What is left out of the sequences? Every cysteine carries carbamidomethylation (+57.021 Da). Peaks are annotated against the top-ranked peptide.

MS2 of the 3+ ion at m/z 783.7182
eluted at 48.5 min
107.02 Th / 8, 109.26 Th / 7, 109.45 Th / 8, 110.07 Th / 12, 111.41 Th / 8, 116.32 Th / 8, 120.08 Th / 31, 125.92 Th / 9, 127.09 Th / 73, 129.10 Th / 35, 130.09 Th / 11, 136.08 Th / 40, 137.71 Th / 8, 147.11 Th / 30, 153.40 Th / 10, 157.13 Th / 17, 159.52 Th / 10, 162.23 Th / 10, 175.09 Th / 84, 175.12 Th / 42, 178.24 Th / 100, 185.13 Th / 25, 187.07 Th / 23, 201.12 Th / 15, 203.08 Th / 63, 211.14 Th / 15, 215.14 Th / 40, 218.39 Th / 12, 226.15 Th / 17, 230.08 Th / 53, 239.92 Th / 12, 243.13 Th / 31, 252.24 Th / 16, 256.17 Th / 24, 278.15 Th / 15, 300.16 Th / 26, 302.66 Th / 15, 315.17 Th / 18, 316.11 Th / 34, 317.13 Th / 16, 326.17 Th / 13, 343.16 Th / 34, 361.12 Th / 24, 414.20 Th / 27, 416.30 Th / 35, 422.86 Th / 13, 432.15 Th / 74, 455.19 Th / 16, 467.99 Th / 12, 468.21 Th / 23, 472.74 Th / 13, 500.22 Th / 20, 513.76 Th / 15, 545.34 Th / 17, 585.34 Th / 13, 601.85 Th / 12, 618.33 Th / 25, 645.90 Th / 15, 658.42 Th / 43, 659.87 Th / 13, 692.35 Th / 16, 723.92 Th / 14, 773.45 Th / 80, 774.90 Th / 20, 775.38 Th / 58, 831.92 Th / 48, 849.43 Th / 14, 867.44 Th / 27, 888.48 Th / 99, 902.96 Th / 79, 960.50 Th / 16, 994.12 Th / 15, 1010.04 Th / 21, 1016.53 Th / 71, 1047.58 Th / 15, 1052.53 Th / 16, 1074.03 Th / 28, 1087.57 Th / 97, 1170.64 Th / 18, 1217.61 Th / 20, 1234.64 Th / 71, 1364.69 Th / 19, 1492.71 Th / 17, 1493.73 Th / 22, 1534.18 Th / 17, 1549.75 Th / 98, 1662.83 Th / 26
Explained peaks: immonium F (120.08), int IA-CO (157.13), a2 (175.09), y1 (175.12), int IA (185.13), int GE (187.07), b2 (203.08), int IE-CO (215.14), int ND (230.08), int IE (243.13), int IAA (256.17), int DIA (300.16), int GEE (316.11), b3 (317.13), int NDI (343.16), int MND (361.12), int NDIA (414.20), y3 (416.30), b4 (432.15), y4 (545.34), y5 (658.42), y6 (773.45), y13^2 (775.38), y14^2 (831.92), y15^2 (867.44), y7 (888.48), y16^2 (902.96), y8 (1016.53), y19^2 (1074.03), y9 (1087.57), y10-NH3 (1217.61), y10 (1234.64), y12 (1492.71), y13 (1549.75), y14 (1662.83)
Candidates:
- AMNDIAAIGEEFAQN[+0.9840]DIELKR, confident
Modified residues: deamidation on N15
Theoretical neutral mass: 2348.1318 Da
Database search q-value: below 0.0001
Measured neutral mass: 2348.133 Da

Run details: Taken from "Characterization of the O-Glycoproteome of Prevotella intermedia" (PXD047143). The material is from Prevotella intermedia ATCC 25611 = DSM 20706. Conditions of this sample: strain: ATCC 25611. Digestion of the proteins employed trypsin. Acquisition was done on Orbitrap Fusion Lumos.